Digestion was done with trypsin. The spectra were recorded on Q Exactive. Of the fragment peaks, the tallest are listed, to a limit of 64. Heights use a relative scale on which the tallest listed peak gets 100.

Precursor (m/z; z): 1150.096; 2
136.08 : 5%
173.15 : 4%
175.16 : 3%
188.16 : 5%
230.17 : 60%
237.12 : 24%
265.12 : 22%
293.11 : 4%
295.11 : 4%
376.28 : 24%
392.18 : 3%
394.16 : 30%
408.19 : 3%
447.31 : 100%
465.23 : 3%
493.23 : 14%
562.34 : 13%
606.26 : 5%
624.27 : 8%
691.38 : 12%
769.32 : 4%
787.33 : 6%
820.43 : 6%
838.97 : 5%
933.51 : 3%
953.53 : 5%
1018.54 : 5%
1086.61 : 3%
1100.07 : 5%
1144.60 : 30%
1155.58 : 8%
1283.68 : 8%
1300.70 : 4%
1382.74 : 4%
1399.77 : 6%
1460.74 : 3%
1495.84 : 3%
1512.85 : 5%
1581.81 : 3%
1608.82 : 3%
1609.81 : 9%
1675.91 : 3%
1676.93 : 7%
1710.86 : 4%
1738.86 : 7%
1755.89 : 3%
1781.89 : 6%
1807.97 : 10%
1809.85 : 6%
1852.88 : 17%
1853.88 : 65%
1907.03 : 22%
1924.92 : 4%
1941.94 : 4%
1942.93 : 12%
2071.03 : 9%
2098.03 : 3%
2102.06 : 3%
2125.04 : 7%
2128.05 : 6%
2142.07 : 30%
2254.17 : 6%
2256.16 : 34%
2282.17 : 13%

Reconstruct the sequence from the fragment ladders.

The precursor sits at m/z 1150.096 with charge 2+, so the neutral mass is 2298.177 Da.

y ions read from the C-terminal end; the starting point is water plus a proton (19.018):
y1 376.28: +357.26 = K(+229.16)
y2 447.31: +71.03 = A
y3 562.34: +115.03 = D
y4 691.38: +129.04 = E
y5 820.43: +129.05 = E
y6 933.51: +113.08 = L/I
y8 1144.60: +211.09 = a gap that could be N + P
y9 1300.70: +156.10 = R
y10 1399.77: +99.07 = V
y11 1512.85: +113.08 = L/I
y12 1675.91: +163.06 = Y
Delta mass, final y ion to intact peptide (MH+): 623.27 = a gap, not read here

b ladder (N-terminus first), start = proton (1.007):
b2 265.12: +264.11 = a gap that could be T + Y
b3 394.16: +129.04 = E
b4 493.23: +99.07 = V
b5 624.27: +131.04 = M
b6 787.33: +163.06 = Y
b ion 1155.58: +368.25 = a gap, not read here
b ion 1608.82: +453.24 = a gap, not read here
b ion 1852.88: +244.06 = a gap that could be D + E
The gap from the last b ion to the whole peptide (MH+, less water) is 428.29, which corresponds to a gap that could be A + K(+229.16)

These steps get as far as <gap 264.11>EVMYLVR<gap 211.09>LEEDAK(tmt), leaving the gaps open. Any L could be I.

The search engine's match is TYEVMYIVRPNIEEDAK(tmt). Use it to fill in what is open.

264.11 = TY (calculated 264.111)
211.09 = PN (calculated 211.096)
Its calculated mass is 2298.177 Da, and the precursor gives 2298.177.

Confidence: 0.99
Interpreted peaks:
  136.08 Imm-Y
  230.17 intact tag
  237.12 a2
  265.12 b2
  293.11 internal YE
  295.11 internal MY
  376.28 y1
  392.18 internal YEV
  394.16 b3
  408.19 internal MYI
  447.31 y2
  465.23 a4
  493.23 b4
  562.34 y3
  606.26 b5-H2O
  624.27 b5
  691.38 y4
  769.32 b6-H2O
  787.33 b6
  820.43 y5
  933.51 y6
  953.53 y14^2+
  1144.60 y8
  1155.58 b9
  1283.68 y9-NH3
  1300.70 y9
  1382.74 y10-NH3
  1399.77 y10
  1495.84 y11-NH3
  1512.85 y11
  1608.82 b13
  1675.91 y12
  1852.88 b15